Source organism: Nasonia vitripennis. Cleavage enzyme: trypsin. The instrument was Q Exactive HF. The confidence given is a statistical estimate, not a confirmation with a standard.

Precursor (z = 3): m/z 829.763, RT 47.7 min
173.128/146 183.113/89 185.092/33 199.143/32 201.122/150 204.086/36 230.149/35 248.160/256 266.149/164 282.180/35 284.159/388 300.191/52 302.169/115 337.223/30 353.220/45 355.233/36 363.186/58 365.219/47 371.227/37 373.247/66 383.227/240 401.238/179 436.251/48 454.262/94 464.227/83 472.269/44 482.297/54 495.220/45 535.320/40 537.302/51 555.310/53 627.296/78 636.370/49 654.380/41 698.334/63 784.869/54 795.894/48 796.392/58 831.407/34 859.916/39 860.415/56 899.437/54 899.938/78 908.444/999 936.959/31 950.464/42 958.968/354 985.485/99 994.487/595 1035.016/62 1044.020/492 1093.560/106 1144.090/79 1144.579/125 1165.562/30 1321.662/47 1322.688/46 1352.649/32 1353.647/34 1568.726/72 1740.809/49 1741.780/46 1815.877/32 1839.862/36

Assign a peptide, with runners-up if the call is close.
VTTVVATPGAGPDRPQEIAYTDTK (0.99)

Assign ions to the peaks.
173.128 a2 | 183.113 b2-H2O | 199.143 VV internal | 201.122 b2 | 230.149 y2-H2O | 248.160 y2 | 282.180 TVV-H2O internal | 284.159 b3-H2O | 300.191 TVV internal | 302.169 b3 | 363.186 y3 | 371.227 TVVA internal | 383.227 b4-H2O | 401.238 b4 | 482.297 b5-H2O | 495.220 PGAGPD internal | 627.296 y5 | 654.380 b7-H2O | 698.334 y6 | 795.894 y14++ | 796.392 y14++ M+1 | 831.407 y15++ | 859.916 y16++ | 860.415 y16++ M+1 | 899.437 y17-H2O++ | 899.938 y17-NH3++ | 908.444 y17++ | 958.968 y18++ | 985.485 y19-H2O++ | 994.487 y19++ | 1035.016 y20-H2O++ | 1044.020 y20++ | 1093.560 y21++ | 1165.562 y10 | 1321.662 y11 | 1815.877 y17

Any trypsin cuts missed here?
No missed sites.